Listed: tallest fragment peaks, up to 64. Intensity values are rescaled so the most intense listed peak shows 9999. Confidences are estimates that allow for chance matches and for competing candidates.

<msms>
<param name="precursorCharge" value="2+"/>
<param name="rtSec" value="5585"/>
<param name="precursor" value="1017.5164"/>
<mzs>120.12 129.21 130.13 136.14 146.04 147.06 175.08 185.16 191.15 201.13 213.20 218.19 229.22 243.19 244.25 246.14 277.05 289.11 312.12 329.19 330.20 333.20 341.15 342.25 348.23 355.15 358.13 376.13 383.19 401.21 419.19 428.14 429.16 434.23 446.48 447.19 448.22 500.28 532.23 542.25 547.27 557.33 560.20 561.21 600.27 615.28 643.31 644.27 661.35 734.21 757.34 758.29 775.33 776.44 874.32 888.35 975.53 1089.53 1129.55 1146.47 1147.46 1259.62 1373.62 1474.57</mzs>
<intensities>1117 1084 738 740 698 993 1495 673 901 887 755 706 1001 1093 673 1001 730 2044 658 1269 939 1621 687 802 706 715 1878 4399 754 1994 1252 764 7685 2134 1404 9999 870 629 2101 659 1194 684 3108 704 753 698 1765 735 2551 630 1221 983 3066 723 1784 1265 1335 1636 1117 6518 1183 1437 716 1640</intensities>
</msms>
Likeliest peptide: [Delta:H(2)C(2)]-FDSAITNLGNTVTNLNSAR (70%) / [Delta:H(2)C(2)]-FDSAITNLGNTVTNNLSAR (15%) / something unlisted (15%)
Observed mass: 2033.018 Da
Assignments, taking the likeliest candidate: {"y1": 175.08, "y2": 246.14, "y3": 333.20, "y8": 874.32, "y9": 975.53, "y10": 1089.53, "y11": 1146.47, "y13": 1373.62, "b2": 289.11, "b3": 376.13, "b6": 661.35, "b8": 888.35, "y11-NH3": 1129.55, "b3-H2O": 358.13, "b4-H2O": 429.16, "b6-H2O": 643.31, "a1": 146.04, "a3": 348.23, "a4": 419.19, "a5": 532.23, "y4 or b4": 447.19, "b5 or y5": 560.20, "b7-H2O or y7-H2O": 757.34, "y7 or b7": 775.33, "y12 or b12": 1259.62, "y14 or b14": 1474.57, "immonium F": 120.12, "y11 13C": 1147.46}

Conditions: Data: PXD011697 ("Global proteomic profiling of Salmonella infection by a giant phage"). Source organism: Salmonella phage SPN3US. The sample: material: cells; medium: M9CA medium with glucose. Protein cleavage by trypsin. Measurements were performed with Orbitrap Fusion Lumos as the instrument. Fragment masses are of low resolution, good to about 0.5 m/z.